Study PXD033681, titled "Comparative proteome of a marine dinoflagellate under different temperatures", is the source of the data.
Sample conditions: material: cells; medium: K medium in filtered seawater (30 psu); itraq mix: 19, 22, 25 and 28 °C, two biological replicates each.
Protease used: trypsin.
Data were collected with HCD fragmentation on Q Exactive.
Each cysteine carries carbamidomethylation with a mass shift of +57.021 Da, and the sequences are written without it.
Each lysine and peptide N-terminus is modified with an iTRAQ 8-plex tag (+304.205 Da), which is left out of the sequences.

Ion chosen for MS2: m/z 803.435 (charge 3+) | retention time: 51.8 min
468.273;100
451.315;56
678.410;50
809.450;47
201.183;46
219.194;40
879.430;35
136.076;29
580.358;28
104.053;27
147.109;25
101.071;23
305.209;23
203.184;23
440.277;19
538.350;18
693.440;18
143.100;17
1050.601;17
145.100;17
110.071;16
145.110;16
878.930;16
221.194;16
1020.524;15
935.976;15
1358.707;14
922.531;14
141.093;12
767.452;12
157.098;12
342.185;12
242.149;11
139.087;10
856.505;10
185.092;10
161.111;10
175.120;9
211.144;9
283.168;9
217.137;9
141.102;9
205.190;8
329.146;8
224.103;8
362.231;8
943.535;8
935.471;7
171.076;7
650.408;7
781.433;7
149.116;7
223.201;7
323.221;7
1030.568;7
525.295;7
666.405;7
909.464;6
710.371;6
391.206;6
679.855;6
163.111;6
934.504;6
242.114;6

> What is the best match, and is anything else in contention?
YPLMLQPSGSSSYLEK
Probability correct: 0.99

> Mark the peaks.
| m/z | ion |
|---|---|
| 468.273 | b1 |
| 451.315 | y1 |
| 678.410 | b3 |
| 809.450 | b4 |
| 136.076 | imm(Y) |
| 580.358 | y2 |
| 104.053 | imm(M) |
| 101.071 | imm(Q) |
| 305.209 | whole tag |
| 440.277 | a1 |
| 693.440 | y3 |
| 1050.601 | b6 |
| 1358.707 | y10 |
| 922.531 | b5 |
| 157.098 | PS-CO internal |
| 342.185 | PLM internal |
| 242.149 | LQ internal |
| 856.505 | y4 |
| 185.092 | PS internal |
| 211.144 | PL internal |
| 329.146 | PSGS internal |
| 224.103 | PSG-H2O internal |
| 943.535 | y5 |
| 650.408 | a3 |
| 1030.568 | y6 |
| 679.855 | y10++ |
| 242.114 | PSG internal |

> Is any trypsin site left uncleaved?
No.

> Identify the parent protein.
ER membrane protein complex subunit 7 beta-sandwich domain-containing protein (PCOR1329_LOCUS78257, A0ABN9XMX5, Prorocentrum cordatum), residues 156 to 171 (other genes whose proteins hold it: 1).

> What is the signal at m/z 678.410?
Ion b3 is the peak at m/z 678.410: the first 3 residues (YPL), charge 1+.

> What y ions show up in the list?
y1, y2, y3, y4, y5, y6 and y10.